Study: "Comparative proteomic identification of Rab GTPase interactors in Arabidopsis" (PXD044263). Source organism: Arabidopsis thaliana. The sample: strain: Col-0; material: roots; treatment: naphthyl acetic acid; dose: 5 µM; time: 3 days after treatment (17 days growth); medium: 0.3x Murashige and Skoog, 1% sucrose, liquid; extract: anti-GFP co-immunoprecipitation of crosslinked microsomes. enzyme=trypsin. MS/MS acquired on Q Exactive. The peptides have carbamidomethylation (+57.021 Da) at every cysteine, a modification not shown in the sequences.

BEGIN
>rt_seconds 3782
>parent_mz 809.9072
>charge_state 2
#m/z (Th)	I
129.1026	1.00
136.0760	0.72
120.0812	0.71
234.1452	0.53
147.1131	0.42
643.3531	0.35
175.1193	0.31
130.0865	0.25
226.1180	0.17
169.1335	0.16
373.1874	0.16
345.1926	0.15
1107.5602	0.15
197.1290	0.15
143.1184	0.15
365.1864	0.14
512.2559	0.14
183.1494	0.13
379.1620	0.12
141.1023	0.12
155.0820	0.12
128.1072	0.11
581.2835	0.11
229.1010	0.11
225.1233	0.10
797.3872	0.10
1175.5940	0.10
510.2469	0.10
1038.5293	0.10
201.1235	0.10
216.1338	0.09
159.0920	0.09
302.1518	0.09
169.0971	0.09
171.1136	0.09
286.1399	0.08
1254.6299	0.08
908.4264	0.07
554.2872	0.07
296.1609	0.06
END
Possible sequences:
#1 APGFAHLQGLDFMSK | 99%
Modifications: none; Molecular formula: C74H111N19O20S; Calculated mass: 1617.7973 Da; Precursor mass error: +1.5 ppm; Matched intensity: 68%; Cleavages seen: 10 of 14; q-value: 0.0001; Order not fixed by the main ion series: A1-P2, L7-Q8, G9-D11
Annotation:
120.08,F immonium
129.10,y(1)-H2O
130.09,y(1)-NH3
141.10,a(2)
143.12,int GL-CO
147.11,y(1)
155.08,int PG
169.10,b(2)
171.11,int GL
216.13,y(2)-H2O
226.12,b(3)
234.15,y(2)
286.14,int GLD
302.15,int PGF
345.19,a(4)
365.19,y(3)
373.19,b(4)
510.25,int PGFAH
512.26,y(4)
554.29,b(11)²⁺
581.28,b(6)
797.39,y(7)
908.43,y(8)-NH3
1038.53,y(9)
1107.56,b(11)
1175.59,y(10)
1254.63,b(12)